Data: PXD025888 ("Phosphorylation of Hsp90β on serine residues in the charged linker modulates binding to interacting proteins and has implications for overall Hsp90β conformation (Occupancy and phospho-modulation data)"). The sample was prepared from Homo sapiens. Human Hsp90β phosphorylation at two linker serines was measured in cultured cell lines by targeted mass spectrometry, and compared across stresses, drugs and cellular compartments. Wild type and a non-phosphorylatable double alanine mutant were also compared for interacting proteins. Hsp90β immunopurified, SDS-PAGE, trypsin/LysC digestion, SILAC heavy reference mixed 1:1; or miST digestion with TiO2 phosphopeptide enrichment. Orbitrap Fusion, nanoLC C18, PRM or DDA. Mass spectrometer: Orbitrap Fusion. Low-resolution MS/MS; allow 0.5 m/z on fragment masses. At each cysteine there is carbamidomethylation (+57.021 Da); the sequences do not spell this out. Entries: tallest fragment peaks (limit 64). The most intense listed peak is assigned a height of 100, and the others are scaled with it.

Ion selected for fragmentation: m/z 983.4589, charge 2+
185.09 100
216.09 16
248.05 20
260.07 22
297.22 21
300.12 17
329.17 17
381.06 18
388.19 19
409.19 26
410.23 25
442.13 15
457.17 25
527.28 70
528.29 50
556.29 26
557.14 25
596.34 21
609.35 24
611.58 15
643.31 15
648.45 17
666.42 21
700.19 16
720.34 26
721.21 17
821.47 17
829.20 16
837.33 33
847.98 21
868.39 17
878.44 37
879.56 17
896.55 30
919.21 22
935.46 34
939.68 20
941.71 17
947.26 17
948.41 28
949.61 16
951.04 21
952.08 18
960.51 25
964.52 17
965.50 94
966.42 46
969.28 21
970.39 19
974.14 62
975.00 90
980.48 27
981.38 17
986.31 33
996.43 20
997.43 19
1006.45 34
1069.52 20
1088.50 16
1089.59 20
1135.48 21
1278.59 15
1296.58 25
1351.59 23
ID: QAASQESEEAGGTGGPPAGVR(+10.01)
Reliability: 99%
PTMs: a heavy SILAC label on R21 | Theoretical neutral mass: 1964.9063 Da | Backbone bonds with an ion: 8 of 20 | Source protein: KN motif and ankyrin repeat domain-containing protein 2 (KANK2, Q63ZY3) | Observed mass: 1964.903 Da
Peak identities: 185.09 y1, 720.34 y8, 821.47 y9, 878.44 y10, 935.46 y11, 1006.45 y12, 1135.48 y13, 1351.59 y15, 960.51 b9, 1088.50 b11, 974.14 parent-H2O++, 879.56 y10 13C